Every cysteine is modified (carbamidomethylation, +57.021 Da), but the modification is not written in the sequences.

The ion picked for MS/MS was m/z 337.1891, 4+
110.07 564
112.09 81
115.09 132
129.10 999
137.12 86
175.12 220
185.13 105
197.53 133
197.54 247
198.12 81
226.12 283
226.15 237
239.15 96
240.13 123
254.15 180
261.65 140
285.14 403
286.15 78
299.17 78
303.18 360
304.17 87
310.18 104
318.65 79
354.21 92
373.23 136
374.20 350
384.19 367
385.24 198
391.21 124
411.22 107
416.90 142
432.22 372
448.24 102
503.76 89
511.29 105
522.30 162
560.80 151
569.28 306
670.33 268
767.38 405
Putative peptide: PKPQKPTHEQR
Chance of being right: 99%
Other candidates: none
PTMs: none
Formula: C58H96N20O17
Bonds covered: 9 of 10
Order not shown by the fragments: P3-Q4
Matched peaks:
175.12 → y1+
303.18 → y2+
432.22 → y3+
569.28 → y4+
285.14 → y4++
670.33 → y5+
767.38 → y6+
384.19 → y6++
448.24 → y7++
299.17 → y7+++
560.80 → y9++
374.20 → y9+++
416.90 → y10+++
226.15 → b2+
286.15 → y2-NH3+
503.76 → y8-NH3++
198.12 → internal PQ-CO
226.12 → internal PQ
354.21 → internal KPQ
110.07 → immonium H
112.09 → immonium R-NH3

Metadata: The sample under study is from Homo sapiens. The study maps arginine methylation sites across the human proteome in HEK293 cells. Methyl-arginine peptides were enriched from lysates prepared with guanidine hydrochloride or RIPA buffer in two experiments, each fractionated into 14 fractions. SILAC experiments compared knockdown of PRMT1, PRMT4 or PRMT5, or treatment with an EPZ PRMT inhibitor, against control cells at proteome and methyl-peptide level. The sample: strain: HEK293; material: cells; method: SILAC labelling; fraction: 02. Peptides were produced with trypsin as the protease. Peptides were fragmented with HCD.